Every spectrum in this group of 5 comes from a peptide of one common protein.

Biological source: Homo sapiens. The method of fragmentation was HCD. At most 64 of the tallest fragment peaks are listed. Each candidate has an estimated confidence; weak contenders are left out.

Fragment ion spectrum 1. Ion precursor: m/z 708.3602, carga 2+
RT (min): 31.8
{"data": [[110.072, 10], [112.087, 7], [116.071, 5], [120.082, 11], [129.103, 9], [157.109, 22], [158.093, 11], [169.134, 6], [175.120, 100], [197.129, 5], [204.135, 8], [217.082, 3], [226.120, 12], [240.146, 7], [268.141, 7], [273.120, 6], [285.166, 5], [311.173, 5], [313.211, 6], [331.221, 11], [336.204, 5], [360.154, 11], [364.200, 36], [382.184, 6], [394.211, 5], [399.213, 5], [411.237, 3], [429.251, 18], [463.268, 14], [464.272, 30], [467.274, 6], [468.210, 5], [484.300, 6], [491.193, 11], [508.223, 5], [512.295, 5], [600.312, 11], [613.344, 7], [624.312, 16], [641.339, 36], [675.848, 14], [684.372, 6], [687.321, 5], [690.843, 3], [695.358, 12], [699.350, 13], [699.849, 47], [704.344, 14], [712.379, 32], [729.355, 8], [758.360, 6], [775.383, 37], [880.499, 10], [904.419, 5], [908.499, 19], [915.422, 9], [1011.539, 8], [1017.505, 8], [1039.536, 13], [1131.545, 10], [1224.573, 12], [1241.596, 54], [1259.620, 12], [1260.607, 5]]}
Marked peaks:
mz,ion
175.120,y(1) +R
508.223,y(4) +MSD
704.344,y(6) +PV
775.383,y(7) +A
904.419,y(8) +E
1017.505,y(9) +L
1131.545,y(10) +N
1259.620,y(11) +Q
285.166,b(2) +RQ
399.213,b(3) +N
512.295,b(4) +L
641.339,b(5) +E
712.379,b(6) +A
908.499,b(8) +PV
1039.536,b(9) +M
1241.596,b(11) +SD
157.109,y(1)-H2O
158.093,y(1)-NH3
273.120,y(2)-NH3
360.154,y(3)-NH3
491.193,y(4)-NH3
687.321,y(6)-NH3
758.360,y(7)-NH3
268.141,b(2)-NH3
382.184,b(3)-NH3
624.312,b(5)-NH3
695.358,b(6)-NH3
1224.573,b(11)-NH3
484.300,a(4)
613.344,a(5)
880.499,a(8)
1011.539,a(9)
699.350,precursor-H2O²⁺
699.849,precursor-NH3²⁺
169.134,internal-PV-CO
197.129,internal-PV
112.087,imm(R-NH3)
Candidate peptides:
- RQNLEAPVMSDR | 99%

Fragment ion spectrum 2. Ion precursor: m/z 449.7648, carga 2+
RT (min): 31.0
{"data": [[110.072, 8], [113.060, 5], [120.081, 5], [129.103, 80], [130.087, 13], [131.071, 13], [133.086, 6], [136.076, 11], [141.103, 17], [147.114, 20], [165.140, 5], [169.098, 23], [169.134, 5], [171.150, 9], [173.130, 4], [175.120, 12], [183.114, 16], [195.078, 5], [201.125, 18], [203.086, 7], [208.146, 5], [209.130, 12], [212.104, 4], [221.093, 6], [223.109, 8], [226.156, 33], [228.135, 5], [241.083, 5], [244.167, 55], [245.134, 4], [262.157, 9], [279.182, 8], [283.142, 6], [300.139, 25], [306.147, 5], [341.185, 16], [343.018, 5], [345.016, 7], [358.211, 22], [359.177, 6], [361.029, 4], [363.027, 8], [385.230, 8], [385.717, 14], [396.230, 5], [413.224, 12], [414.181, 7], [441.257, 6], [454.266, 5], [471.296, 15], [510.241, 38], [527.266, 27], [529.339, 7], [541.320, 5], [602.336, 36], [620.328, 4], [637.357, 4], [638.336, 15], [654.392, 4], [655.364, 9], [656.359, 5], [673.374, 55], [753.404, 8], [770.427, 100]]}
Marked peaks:
mz,ion
147.114,y(1) +K
244.167,y(2) +P
358.211,y(3) +N
471.296,y(4) +L
602.336,y(5) +M
673.374,y(6) +A
770.427,y(7) +P
385.717,y(7)²⁺
226.156,b(2) +KP
541.320,b(5) +AML
655.364,b(6) +N
129.103,y(1)-H2O
130.087,y(1)-NH3
341.185,y(3)-NH3
454.266,y(4)-NH3
753.404,y(7)-NH3
208.146,b(2)-H2O
209.130,b(2)-NH3
279.182,b(3)-H2O
262.157,b(5)-H2O²⁺
637.357,b(6)-H2O
638.336,b(6)-NH3
441.257,precursor-NH3²⁺
141.103,internal-PA-CO
169.098,internal-PA
203.086,internal-AM
212.104,internal-NP
228.135,internal-LN
245.134,internal-ML
300.139,internal-PAM
359.177,internal-MLN
413.224,internal-PAML
527.266,internal-PAMLN
Candidate peptides:
- KPAMLNPK | 99%

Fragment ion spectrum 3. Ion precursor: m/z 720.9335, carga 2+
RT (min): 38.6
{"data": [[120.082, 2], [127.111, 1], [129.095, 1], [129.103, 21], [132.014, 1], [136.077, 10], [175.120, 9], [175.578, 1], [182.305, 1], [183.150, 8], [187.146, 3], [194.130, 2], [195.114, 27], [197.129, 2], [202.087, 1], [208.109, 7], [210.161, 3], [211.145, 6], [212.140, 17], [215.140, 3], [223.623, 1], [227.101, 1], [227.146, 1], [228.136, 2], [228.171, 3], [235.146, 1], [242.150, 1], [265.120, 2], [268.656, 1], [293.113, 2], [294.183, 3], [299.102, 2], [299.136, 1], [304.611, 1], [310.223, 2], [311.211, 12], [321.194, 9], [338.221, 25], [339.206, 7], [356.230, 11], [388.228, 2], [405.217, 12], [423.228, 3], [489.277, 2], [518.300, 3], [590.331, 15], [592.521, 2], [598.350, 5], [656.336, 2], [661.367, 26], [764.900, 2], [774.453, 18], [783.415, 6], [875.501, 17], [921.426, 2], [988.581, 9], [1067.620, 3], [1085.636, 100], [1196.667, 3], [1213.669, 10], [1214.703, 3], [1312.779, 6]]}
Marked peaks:
mz,ion
175.120,y(1) +R
388.228,y(3) +NV
489.277,y(4) +T
590.331,y(5) +T
661.367,y(6) +A
774.453,y(7) +L
875.501,y(8) +T
988.581,y(9) +L
1085.636,y(10) +P
1213.669,y(11) +Q
1312.779,y(12) +V
228.171,b(2) +KV
356.230,b(3) +Q
1067.620,y(10)-H2O
1196.667,y(11)-NH3
598.350,y(11)-H2O²⁺
210.161,b(2)-H2O
211.145,b(2)-NH3
338.221,b(3)-H2O
339.206,b(3)-NH3
187.146,internal-LT-CO
197.129,internal-LT-H2O
215.140,internal-LT
228.136,internal-VQ
Candidate peptides:
- KVQPLTLATTNVR | 99%

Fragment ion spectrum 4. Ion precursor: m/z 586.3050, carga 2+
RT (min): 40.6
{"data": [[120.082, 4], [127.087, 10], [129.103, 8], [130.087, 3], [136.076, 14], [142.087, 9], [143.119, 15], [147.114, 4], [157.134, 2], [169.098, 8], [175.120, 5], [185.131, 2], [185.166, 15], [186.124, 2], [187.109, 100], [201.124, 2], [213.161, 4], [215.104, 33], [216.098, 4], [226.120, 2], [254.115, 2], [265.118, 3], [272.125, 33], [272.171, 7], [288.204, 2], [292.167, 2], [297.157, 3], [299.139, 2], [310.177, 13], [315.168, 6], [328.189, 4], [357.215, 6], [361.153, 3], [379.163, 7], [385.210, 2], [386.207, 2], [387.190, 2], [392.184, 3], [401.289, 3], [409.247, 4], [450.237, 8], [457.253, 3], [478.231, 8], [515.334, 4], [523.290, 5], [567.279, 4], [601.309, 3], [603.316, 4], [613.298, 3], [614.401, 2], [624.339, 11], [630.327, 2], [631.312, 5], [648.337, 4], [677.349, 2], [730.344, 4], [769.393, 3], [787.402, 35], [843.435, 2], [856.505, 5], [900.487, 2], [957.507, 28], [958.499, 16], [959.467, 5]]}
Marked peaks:
mz,ion
147.114,y(1) +K
310.177,y(2) +Y
409.247,y(3) +V
523.290,y(4) +N
624.339,y(5) +T
787.402,y(6) +Y
900.487,y(7) +I
957.507,y(8) +G
215.104,b(2) +DV
272.125,b(3) +G
385.210,b(4) +I
129.103,y(1)-H2O
130.087,y(1)-NH3
292.167,y(2)-H2O
769.393,y(6)-H2O
254.115,b(3)-H2O
631.312,b(6)-H2O
187.109,a(2)
357.215,a(4)
216.098,internal-TN
265.118,internal-YT
297.157,internal-TNV-H2O
315.168,internal-TNV
361.153,internal-YTN-H2O
379.163,internal-YTN
478.231,internal-YTNV
136.076,imm(Y)
Candidate peptides:
- DVGIYTNVYK | 99%

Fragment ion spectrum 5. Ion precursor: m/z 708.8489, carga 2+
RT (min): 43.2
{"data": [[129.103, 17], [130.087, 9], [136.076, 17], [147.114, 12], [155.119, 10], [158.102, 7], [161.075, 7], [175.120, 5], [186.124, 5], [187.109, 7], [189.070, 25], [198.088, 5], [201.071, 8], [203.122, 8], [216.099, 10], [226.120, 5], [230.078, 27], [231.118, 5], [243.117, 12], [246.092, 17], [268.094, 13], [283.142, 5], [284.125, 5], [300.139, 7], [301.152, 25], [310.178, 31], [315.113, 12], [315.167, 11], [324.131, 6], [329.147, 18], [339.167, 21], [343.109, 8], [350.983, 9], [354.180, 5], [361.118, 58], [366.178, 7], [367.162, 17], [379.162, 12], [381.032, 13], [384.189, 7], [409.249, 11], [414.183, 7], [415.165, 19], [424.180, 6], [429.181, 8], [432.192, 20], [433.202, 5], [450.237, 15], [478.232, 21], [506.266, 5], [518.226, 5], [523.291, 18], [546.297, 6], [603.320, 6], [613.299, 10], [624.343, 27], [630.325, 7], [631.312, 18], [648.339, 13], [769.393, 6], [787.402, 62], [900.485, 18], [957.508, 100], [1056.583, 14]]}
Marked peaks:
mz,ion
147.114,y(1) +K
310.178,y(2) +Y
409.249,y(3) +V
523.291,y(4) +N
624.343,y(5) +T
787.402,y(6) +Y
900.485,y(7) +I
957.508,y(8) +G
1056.583,y(9) +V
189.070,b(2) +MG
246.092,b(3) +G
361.118,b(4) +D
129.103,y(1)-H2O
130.087,y(1)-NH3
506.266,y(4)-NH3
769.393,y(6)-H2O
343.109,b(4)-H2O
161.075,a(2)
198.088,internal-TN-H2O
216.099,internal-TN
230.078,internal-GGD
315.167,internal-TNV
329.147,internal-GGDV
379.162,internal-YTN
478.232,internal-YTNV
136.076,imm(Y)
Candidate peptides:
- MGGDVGIYTNVYK | 99%

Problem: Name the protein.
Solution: Probable inactive serine protease 37 (PRSS37, A4D1T9).

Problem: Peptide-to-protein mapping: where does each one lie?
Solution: KPAMLNPK (107-114), KVQPLTLATTNVR (114-126), RQNLEAPVMSDR (150-161), MGGDVGIYTNVYK (211-223), DVGIYTNVYK (214-223).

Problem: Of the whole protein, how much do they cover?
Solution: That is 45 of 235 residues, so 19%.